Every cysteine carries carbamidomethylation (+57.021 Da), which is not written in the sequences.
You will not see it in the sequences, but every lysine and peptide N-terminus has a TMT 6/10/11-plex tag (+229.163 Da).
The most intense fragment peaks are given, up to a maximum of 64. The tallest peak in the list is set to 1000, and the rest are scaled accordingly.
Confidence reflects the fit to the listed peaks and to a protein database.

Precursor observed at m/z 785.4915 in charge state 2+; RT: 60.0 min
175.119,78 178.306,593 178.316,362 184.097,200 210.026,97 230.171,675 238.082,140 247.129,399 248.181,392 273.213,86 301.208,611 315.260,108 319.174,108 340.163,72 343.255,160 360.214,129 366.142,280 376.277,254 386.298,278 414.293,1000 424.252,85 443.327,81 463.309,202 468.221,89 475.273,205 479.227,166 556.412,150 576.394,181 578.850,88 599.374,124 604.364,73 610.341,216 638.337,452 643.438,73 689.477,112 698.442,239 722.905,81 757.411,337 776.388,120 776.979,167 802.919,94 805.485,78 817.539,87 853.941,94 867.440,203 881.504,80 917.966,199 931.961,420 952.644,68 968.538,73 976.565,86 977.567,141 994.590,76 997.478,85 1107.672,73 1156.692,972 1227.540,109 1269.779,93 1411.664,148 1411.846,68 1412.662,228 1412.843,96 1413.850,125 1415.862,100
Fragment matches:
m/z 376.277: y1
m/z 463.309: y2
m/z 576.394: y3
m/z 689.477: y4
m/z 817.539: y5
m/z 1156.692: y8
m/z 578.850: y8++
m/z 1269.779: y9
m/z 301.208: b1
m/z 414.293: b2
m/z 881.504: b6
m/z 994.590: b7
m/z 1107.672: b8
m/z 977.567: b7-NH3
m/z 273.213: a1
m/z 386.298: a2
m/z 776.979: prec-NH3++
m/z 340.163: internal PNQ
m/z 468.221: internal PNQQ
m/z 230.171: cleaved tag
Rank 1: AIPNQQILSK
Probability correct: 99%
Mods: only the fixed ones; Molecular formula: C65[13C]8H126N16[15N]2O19; Precursor mass error: +1.8 ppm

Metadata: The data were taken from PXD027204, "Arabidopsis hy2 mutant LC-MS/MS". Derived from Arabidopsis thaliana. Protein digestion was performed with trypsin. Peptides were fragmented with HCD and the spectra were recorded on Orbitrap Fusion Lumos.